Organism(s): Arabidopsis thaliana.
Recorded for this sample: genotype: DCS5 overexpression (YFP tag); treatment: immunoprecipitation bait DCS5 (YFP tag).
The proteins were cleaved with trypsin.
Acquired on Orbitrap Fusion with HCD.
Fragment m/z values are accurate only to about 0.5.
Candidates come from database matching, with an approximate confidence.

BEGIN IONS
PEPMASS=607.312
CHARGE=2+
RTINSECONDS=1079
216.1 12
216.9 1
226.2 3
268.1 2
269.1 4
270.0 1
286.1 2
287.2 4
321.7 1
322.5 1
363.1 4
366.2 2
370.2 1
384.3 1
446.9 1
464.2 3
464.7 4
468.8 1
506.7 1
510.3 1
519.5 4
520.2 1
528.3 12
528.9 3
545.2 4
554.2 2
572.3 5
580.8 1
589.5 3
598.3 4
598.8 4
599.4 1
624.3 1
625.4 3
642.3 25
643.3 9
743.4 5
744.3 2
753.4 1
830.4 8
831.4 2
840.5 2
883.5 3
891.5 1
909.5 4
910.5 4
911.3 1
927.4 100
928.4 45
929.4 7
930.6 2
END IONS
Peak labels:
- 545.2: y5
- 642.3: y6
- 743.4: y7
- 830.4: y8
- 927.4: y9
- 464.2: y9²⁺
- 287.2: b3
- 572.3: b6
- 625.4: y6-NH3
- 909.5: y9-H2O
- 910.5: y9-NH3
- 269.1: b3-H2O
- 366.2: b4-H2O
- 528.3: y5-NH3 or y10²⁺
- 598.3: prec-H2O²⁺
- 643.3: y6 M+1
- 744.3: y7 M+1
- 831.4: y8 M+1
- 911.3: y9-NH3 M+1
- 928.4: y9 M+1
Matches:
* ASKPSTPPTGDR - near certain, 99%
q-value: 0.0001
Measured neutral mass: 1212.609 Da